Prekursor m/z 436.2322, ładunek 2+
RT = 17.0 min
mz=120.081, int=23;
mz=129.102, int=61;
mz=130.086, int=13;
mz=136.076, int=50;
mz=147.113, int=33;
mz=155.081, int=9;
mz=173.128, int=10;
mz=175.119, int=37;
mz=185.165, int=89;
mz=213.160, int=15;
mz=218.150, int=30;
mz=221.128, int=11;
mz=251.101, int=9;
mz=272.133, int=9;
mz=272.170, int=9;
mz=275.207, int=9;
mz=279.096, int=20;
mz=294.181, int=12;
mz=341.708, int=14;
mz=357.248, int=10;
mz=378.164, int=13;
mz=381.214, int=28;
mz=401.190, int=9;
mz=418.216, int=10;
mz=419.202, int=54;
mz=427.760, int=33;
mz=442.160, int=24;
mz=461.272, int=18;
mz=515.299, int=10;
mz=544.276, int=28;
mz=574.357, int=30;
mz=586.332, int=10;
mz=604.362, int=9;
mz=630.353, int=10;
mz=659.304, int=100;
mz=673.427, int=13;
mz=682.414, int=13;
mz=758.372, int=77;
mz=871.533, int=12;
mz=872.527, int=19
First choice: IVDYYAK - firm
Modifications: none
Formula: C42H62N8O12
Error: +1.3 ppm
Matched intensity: 59%
Bonds covered: 6 of 6
Peak identities:
mz=120.081, int=23, ion=none;
mz=129.102, int=61, ion=y1-H2O;
mz=130.086, int=13, ion=y1-NH3;
mz=136.076, int=50, ion=immonium Y;
mz=147.113, int=33, ion=y1;
mz=155.081, int=9, ion=none;
mz=173.128, int=10, ion=none;
mz=175.119, int=37, ion=none;
mz=185.165, int=89, ion=a2;
mz=213.160, int=15, ion=b2;
mz=218.150, int=30, ion=y2;
mz=221.128, int=11, ion=none;
mz=251.101, int=9, ion=DY-CO internal;
mz=272.133, int=9, ion=none;
mz=272.170, int=9, ion=none;
mz=275.207, int=9, ion=none;
mz=279.096, int=20, ion=DY internal;
mz=294.181, int=12, ion=none;
mz=341.708, int=14, ion=none;
mz=357.248, int=10, ion=none;
mz=378.164, int=13, ion=VDY internal;
mz=381.214, int=28, ion=y3;
mz=401.190, int=9, ion=none;
mz=418.216, int=10, ion=none;
mz=419.202, int=54, ion=none;
mz=427.760, int=33, ion=none;
mz=442.160, int=24, ion=DYY internal;
mz=461.272, int=18, ion=none;
mz=515.299, int=10, ion=none;
mz=544.276, int=28, ion=y4;
mz=574.357, int=30, ion=none;
mz=586.332, int=10, ion=none;
mz=604.362, int=9, ion=none;
mz=630.353, int=10, ion=none;
mz=659.304, int=100, ion=y5;
mz=673.427, int=13, ion=none;
mz=682.414, int=13, ion=none;
mz=758.372, int=77, ion=y6;
mz=871.533, int=12, ion=none;
mz=872.527, int=19, ion=none

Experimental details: The study covers Cellulophaga lytica and Pseudosulfitobacter pseudonitzschiae. Experimental condition: material: cells from agar colonies; medium: RMAR agar (1.2% agar). Proteins were digested with trypsin. The instrument was Orbitrap Exploris 480, and the fragmentation method was HCD.